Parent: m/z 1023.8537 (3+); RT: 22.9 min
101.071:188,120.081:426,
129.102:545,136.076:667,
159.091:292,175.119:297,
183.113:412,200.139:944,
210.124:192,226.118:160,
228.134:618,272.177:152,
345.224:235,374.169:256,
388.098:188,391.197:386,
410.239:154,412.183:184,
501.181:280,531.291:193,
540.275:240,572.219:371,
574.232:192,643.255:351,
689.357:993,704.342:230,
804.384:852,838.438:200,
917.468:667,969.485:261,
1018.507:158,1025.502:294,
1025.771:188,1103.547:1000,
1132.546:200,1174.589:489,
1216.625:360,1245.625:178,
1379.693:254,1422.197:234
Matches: {"QVYMSLPQGEKVQAMYIWIDGTGEGLR": "90%"}
Modifications: none; Mass error: +9.5 ppm; Matched intensity: 67%; Backbone bonds with an ion: 12 of 26; Protein's organism: Homo sapiens; Residues whose order the peaks leave open: Q1-V2, M4-L6, P7-M15, G21-T22, G23-E24, G25-L26
Identified fragments: {"a1": 101.071, "imm Y": 136.076, "imm W": 159.091, "y1": 175.119, "a2": 200.139, "b2-H2O": 210.124, "int(PQ)": 226.118, "b2": 228.134, "y3": 345.224, "b3-NH3": 374.169, "b3": 391.197, "int(PQGE)": 412.183, "y5": 531.291, "int(PQGEK)": 540.275, "y7": 689.357, "b6-H2O": 704.342, "y8": 804.384, "y9": 917.468, "y10": 1103.547, "y21^2": 1174.589, "y11": 1216.625, "y12": 1379.693}

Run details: The sample material stems from Homo sapiens. Proteolysis was carried out with trypsin. Ion dissociation was performed by HCD.